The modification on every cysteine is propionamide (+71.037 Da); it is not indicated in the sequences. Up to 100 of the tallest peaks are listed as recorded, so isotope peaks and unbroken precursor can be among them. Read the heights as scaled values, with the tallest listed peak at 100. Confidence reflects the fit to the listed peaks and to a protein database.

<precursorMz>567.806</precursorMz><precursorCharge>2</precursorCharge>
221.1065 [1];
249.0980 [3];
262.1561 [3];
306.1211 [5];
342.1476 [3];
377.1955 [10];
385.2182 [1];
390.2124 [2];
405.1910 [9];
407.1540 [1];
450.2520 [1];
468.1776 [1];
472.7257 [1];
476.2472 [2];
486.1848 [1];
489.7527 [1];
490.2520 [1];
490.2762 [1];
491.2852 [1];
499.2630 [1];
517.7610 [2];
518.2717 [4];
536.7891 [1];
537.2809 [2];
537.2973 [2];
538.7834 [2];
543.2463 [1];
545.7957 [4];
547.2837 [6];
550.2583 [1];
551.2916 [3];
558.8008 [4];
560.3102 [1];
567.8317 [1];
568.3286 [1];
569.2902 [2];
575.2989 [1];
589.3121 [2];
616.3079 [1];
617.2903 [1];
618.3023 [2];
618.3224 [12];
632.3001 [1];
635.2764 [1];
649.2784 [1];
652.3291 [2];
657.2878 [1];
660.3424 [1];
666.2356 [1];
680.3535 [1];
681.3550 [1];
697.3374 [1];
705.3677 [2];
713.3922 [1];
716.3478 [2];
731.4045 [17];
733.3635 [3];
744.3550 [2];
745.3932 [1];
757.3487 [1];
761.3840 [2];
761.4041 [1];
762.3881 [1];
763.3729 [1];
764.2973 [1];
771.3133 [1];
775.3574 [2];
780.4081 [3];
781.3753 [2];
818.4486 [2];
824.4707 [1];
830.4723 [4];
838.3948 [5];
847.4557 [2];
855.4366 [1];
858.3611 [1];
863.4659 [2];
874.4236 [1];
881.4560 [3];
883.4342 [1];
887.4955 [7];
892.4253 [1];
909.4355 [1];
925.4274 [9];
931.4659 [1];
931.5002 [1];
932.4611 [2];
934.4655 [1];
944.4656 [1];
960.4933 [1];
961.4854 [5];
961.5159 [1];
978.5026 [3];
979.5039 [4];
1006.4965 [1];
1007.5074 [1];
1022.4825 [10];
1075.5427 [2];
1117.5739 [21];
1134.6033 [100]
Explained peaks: 390.2124 is y3, 618.3224 is y5, 781.3753 is y6, 909.4355 is y7, 1006.4965 is y8, 632.3001 is b5, 745.3932 is b6, 931.4659 is b7, 763.3729 is y6-H2O, 892.4253 is y7-NH3, 499.2630 is b4-H2O, 558.8008 is parent-H2O²⁺, 1007.5074 is y8+i
Proposed sequence: KPQYDIWGK
Reliability: strong
Not ruled out: n/a
Mods: none
Elemental formula: C54H79N13O14
Share of listed intensity explained: 9%
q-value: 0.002
Residues whose order the peaks leave open: G8-K9

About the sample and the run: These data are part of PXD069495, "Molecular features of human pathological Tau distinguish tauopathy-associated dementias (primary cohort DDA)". The sample was sourced from Homo sapiens. Conditions of this sample: material: cerebral cortex; clinical group: Alzheimer disease; extract: sarkosyl-insoluble fraction. Protease for the digest: trypsin. Instrument of acquisition: timsTOF Pro.